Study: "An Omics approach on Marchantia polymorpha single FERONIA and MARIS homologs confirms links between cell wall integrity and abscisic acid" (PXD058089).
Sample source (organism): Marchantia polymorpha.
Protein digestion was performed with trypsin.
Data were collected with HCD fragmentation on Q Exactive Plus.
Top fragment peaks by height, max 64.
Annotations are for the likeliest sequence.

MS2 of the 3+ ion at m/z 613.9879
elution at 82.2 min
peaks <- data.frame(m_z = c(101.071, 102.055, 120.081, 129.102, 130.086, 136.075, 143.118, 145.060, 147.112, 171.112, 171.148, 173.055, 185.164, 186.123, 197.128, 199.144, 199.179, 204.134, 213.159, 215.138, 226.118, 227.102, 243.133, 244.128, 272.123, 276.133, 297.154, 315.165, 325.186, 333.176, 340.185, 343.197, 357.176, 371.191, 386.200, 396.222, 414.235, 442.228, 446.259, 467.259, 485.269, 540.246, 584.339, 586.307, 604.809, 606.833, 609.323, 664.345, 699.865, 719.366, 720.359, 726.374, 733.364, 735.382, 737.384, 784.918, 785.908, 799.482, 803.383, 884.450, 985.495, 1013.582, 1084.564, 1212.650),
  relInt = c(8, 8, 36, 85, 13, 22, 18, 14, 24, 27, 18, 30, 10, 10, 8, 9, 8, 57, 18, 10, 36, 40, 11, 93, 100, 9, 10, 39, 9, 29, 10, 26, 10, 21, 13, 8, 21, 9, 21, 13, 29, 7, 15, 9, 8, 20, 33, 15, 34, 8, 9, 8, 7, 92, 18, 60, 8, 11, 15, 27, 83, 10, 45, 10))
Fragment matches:
b3	272.123
a3	244.128
y13²⁺	735.382
y1-H2O	129.102
y8	985.495
y14²⁺	784.918
y2	204.134
y9	1084.564
y3-H2O	315.165
imm. F	120.081
y12²⁺	699.865
y5	609.323
b2	173.055
y3	333.176
y7	884.450
VA internal	171.112
a4	343.197
y1	147.112
imm. Y	136.075
y4	446.259
a5	414.235
b4	371.191
y10²⁺	606.833
VA-CO internal	143.118
y6	737.384
VV-CO internal	171.148
y11²⁺	664.345
a2	145.060
y1-NH3	130.086
AADK internal	386.200
LE internal	243.133
LE-CO internal	215.138
y10	1212.650
VAAD internal	357.176
y2-H2O	186.123
VV internal	199.144
y6-NH3	720.359
FQ internal	276.133
b5	442.228
imm. Q	101.071
imm. E	102.055
y13-H2O²⁺	726.374
y6-H2O	719.366
TFQY internal	540.246
Candidate: N[Deamidated]GVVAADKVTFQYLEGK
Conf.: 95%
Calculated mass: 1838.9414 Da; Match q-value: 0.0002; Protein match: Aconitase/3-isopropylmalate dehydratase large subunit alpha/beta/alpha domain-containing protein (AXG93_1783s1150, A0A176VF13); Neutral mass: 1838.942 Da; Order not fixed by the main ion series: N1-G2